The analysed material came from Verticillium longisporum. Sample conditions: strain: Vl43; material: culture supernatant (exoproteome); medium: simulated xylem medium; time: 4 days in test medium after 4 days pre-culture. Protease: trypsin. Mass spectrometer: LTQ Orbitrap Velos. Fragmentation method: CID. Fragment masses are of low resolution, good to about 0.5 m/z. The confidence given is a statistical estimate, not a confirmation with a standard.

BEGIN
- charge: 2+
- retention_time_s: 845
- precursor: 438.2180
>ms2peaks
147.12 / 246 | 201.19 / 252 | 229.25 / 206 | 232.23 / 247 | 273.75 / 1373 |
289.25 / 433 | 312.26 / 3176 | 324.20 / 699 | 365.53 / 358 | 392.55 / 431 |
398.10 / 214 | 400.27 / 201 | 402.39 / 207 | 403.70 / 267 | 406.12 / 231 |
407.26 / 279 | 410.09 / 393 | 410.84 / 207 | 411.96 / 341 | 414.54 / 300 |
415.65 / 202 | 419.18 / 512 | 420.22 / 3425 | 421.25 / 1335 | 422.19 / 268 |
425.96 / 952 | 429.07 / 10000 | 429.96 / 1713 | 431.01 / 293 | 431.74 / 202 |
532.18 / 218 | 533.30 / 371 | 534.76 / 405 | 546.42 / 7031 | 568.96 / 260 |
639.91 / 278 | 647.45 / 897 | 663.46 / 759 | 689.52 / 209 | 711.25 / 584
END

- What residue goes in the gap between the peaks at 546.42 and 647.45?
  The interval measures 101.03 and matches threonine (T), residue mass 101.05.

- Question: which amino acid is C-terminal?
  Lysine, K.

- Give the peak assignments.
  y1 +K at 147.12 | y3 +AA at 289.25 | y5 +PC[Carbamidomethyl] at 546.42 | y5^2 at 273.75 | y6 +T at 647.45 | b2 +EV at 229.25 | b3-H2O at 312.26 | precursor-H2O^2 at 429.07

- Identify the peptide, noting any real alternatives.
  - EVTPC[Carbamidomethyl]AAK - 0.95

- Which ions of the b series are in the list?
  b2.

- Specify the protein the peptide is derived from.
  Uncharacterized protein (BN1708_006457, A0A0G4LF08), residues 160 to 167 (not unique: other genes encoding it, 3).

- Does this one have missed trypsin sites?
  It has none.

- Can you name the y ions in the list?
  y1, y3, y5 and y6.